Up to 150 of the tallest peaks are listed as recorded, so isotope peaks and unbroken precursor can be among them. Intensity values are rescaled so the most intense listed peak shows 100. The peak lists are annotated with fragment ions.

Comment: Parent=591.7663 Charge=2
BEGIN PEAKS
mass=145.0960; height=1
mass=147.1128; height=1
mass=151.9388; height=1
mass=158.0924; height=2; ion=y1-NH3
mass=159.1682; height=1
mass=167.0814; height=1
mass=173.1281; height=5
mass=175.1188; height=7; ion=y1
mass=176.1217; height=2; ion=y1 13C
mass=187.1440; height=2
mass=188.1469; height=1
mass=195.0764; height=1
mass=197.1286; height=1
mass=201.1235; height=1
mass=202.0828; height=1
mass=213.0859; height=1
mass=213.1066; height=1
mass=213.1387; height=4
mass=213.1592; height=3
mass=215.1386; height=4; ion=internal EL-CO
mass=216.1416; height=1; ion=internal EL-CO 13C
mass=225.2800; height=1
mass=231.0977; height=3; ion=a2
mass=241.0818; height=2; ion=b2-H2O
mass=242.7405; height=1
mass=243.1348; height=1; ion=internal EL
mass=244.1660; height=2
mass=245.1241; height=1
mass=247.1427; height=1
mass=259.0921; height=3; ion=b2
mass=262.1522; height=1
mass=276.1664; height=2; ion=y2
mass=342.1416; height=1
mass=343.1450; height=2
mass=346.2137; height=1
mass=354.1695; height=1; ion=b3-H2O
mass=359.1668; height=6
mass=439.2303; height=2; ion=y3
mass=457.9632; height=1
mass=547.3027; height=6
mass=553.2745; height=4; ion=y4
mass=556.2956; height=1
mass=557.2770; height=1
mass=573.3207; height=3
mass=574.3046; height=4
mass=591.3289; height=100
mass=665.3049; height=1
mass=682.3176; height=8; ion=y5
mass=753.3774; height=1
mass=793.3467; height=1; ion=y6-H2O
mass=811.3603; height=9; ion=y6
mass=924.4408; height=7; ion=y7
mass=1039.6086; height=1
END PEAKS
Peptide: EELEENYTR
Assignment confidence: 99%
Mods: none; Error: -1.7 ppm; Explained intensity: 27%; Protein: Pyruvate carboxylase, mitochondrial (PC, P11498); Protein's organism: Homo sapiens; Measured neutral mass: 1181.518 Da; Cleavage: one end was not made by the enzyme; Residues whose order the peaks leave open: none

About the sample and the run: The sample comes from Homo sapiens. The sample: material: cells; extract: streptavidin pull-down of biotinylated proteins. Proteins were proteolysed with trypsin. Spectra from Q Exactive HF. Fragments with a clear isotope pattern were recalculated as singly charged ions.